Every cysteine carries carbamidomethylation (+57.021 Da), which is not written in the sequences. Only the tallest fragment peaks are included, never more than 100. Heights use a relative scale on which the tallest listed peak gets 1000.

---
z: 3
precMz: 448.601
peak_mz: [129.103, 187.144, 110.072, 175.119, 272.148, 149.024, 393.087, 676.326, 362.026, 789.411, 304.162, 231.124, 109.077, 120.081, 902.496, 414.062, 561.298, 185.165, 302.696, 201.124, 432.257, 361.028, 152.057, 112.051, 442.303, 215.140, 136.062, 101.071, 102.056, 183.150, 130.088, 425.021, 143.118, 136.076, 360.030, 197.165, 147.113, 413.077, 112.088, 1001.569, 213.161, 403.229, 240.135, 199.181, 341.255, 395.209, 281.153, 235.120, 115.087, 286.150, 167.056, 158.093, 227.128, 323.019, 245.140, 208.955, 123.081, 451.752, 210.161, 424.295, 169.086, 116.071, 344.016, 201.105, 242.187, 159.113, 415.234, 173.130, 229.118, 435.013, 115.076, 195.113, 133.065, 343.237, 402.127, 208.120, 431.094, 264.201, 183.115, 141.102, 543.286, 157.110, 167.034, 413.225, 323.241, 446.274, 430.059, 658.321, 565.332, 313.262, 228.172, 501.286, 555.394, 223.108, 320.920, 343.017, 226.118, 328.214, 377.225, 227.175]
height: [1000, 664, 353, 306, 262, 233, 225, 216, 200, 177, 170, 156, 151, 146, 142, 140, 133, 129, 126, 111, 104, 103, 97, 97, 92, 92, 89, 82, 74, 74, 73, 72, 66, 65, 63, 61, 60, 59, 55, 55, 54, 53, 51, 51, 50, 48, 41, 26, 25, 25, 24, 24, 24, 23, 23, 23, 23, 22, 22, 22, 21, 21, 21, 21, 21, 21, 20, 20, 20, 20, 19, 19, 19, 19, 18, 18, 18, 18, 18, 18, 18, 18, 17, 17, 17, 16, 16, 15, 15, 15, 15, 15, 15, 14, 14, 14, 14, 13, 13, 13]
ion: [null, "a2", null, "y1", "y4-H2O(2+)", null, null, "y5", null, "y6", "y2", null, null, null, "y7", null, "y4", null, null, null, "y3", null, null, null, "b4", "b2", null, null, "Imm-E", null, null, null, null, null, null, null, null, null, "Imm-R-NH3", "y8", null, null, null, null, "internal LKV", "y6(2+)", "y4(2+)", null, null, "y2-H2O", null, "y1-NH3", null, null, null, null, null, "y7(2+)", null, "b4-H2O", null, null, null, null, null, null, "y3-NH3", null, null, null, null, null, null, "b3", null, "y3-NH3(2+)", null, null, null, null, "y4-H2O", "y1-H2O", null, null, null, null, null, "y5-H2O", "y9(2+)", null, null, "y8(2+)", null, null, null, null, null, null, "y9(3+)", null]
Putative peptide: TLKVILDEKER, probability 99%
PTMs: none | Formula: C59H106N16O19 | Calculated mass: 1342.7820 Da | Bonds covered: 9 of 10 | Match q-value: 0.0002 | Taxon: Neurospora crassa | Residues the ladder does not order: T1-L2

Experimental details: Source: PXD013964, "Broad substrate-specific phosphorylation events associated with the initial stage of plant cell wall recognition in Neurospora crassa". Sample from Neurospora crassa. Conditions of this sample: strain: FGSC 2489; genotype: wild type; medium: Vogel's salts, pre-grown on 2% sucrose; treatment: D-glucose; dose: 2 mM; time: 2 minute; extract: IMAC phosphopeptide enrichment. Cleaved with trypsin. These spectra were measured on Q Exactive.